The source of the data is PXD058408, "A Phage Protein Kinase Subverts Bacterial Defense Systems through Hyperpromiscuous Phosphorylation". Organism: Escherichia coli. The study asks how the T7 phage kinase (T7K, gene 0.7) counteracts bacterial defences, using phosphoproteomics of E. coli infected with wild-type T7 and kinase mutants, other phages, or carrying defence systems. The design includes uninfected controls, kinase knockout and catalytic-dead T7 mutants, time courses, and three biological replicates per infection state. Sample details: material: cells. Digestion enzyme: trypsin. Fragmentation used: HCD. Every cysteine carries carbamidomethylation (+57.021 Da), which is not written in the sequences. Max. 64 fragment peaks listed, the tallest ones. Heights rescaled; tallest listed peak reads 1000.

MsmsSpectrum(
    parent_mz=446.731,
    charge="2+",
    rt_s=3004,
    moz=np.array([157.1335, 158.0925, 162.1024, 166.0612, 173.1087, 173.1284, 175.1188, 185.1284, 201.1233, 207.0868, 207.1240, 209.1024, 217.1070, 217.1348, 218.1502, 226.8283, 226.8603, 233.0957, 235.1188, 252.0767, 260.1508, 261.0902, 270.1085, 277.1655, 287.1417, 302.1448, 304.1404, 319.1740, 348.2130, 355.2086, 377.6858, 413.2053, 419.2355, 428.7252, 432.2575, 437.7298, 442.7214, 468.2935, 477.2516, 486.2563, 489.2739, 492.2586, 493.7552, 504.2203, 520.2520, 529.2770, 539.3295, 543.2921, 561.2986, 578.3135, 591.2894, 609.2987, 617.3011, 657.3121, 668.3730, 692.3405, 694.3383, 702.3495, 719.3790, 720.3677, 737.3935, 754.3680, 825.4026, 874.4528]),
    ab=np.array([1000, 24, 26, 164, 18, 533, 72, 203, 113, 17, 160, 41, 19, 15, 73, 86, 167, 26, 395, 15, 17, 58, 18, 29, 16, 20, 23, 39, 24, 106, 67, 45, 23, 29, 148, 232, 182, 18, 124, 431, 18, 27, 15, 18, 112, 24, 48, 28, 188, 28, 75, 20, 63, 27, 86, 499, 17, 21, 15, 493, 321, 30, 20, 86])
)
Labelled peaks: 158.09 -> y1-NH3+, 173.13 -> a2+, 175.12 -> y1+, 201.12 -> b2+, 302.14 -> y3-NH3+, 319.17 -> y3+, 432.26 -> y4+, 437.73 -> p-H2O++, 543.29 -> y5-H2O+, 561.30 -> y5+, 692.34 -> y6+
Interpretation: SIMELSGR [99%]
Chemical formula: C36H65N11O13S
Explained intensity: 27%
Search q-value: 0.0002
Organism: Escherichia coli
Residues whose order the peaks leave open: S1-I2, S6-G7